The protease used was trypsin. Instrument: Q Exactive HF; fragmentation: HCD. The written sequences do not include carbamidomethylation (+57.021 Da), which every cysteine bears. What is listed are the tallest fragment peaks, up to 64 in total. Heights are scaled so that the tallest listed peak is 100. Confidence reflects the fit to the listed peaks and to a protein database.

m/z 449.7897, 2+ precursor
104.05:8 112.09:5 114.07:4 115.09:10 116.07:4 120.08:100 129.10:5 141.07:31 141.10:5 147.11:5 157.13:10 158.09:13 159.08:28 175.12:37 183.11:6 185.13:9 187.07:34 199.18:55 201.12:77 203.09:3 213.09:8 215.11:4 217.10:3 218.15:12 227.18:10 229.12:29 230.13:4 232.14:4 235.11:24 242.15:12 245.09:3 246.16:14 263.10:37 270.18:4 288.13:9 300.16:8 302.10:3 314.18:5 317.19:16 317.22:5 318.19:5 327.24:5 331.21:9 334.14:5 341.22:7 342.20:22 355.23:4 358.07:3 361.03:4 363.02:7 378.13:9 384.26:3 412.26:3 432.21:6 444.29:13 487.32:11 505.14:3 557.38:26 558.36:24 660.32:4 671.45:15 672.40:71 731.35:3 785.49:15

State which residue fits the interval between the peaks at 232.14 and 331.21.
Delta = 99.07; match: valine (V) (residue mass 99.07).

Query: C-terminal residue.
The residue is arginine (R).

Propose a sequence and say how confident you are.
1) IIDLLVGR - 0.99

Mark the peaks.
  672.40 y6
  199.18 a2
  175.12 y1
  557.38 y5
  342.20 b3
  785.49 y7
  444.29 y4
  158.09 y1-NH3
  227.18 b2
  331.21 y3
  314.18 y3-NH3
  112.09 immonium R-NH3
  232.14 y2
  215.11 y2-NH3
  270.18 internal LVG

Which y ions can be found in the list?
y1, y2, y3, y4, y5, y6 and y7.